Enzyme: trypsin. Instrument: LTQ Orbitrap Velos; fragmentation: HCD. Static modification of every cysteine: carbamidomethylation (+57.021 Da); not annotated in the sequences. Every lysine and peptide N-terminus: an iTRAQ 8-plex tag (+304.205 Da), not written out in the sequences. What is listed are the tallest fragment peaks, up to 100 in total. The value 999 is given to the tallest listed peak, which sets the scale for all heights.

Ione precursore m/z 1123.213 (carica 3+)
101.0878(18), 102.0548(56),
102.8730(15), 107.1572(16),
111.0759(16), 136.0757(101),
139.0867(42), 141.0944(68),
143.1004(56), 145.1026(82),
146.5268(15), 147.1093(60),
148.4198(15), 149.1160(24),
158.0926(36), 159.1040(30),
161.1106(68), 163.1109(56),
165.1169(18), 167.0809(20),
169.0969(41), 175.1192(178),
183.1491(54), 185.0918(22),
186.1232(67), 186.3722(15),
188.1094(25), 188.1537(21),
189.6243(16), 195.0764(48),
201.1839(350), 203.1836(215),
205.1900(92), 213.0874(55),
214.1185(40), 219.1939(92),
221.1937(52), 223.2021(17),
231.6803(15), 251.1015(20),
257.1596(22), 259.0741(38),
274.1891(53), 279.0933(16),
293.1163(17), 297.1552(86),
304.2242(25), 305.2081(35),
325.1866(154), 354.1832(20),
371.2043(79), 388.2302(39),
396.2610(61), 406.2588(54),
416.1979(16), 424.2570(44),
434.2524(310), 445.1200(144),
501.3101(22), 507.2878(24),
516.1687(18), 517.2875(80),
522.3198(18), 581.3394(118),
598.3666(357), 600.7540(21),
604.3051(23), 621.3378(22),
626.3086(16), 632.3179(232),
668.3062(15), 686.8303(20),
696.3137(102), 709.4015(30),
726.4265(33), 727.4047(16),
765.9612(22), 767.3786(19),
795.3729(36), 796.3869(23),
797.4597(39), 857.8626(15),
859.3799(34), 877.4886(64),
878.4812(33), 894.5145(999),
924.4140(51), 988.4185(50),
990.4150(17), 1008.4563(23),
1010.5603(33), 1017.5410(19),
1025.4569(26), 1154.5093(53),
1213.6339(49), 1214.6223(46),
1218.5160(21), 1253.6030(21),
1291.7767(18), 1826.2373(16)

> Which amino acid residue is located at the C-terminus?
It is arginine (R).

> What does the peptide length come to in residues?
23 residues in total.

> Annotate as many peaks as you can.
y1 +R at 175.1192; y2 +V at 274.1891; y3 +N at 388.2302; y4 +L at 501.3101; y5 +P at 598.3666; y6 +Q at 726.4265; y7 +A at 797.4597; y8 +P at 894.5145; y11 +GFD at 1213.6339; b1 +E at 434.2524; b3 +M(ox)D at 696.3137; b4 +Y at 859.3799; b5 +E at 988.4185; b7 +TE at 1218.5160; y1-NH3 at 158.0926; y2-NH3 at 257.1596; y3-NH3 at 371.2043; y5-NH3 at 581.3394; y6-NH3 at 709.4015; y8-NH3 at 877.4886; b2-CH4SO at 517.2875; b3-CH4SO at 632.3179; b4-CH4SO at 795.3729; b5-CH4SO at 924.4140; b7-CH4SO at 1154.5093; a1 at 406.2588; internal PA at 169.0969; internal DP-CO at 185.0918; internal NV-CO at 186.1232; internal DP at 213.0874; internal NV at 214.1185; internal DY-CO at 251.1015; internal DY at 279.0933; internal YE at 293.1163; internal PAQ at 297.1552; internal PLN at 325.1866; internal PLNV at 424.2570; internal PAQPL at 507.2878; internal PAQPLN at 621.3378; Imm-E at 102.0548; Imm-Y at 136.0757; cleaved tag at 305.2081; b4-CH4SO M+1 at 796.3869; y8-NH3 M+1 at 878.4812; y11 M+1 at 1214.6223

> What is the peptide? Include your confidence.
  EM(ox)DYETEVEM(ox)EKGFDPAQPLNVR | 0.99

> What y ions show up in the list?
y1, y2, y3, y4, y5, y6, y7, y8 and y11.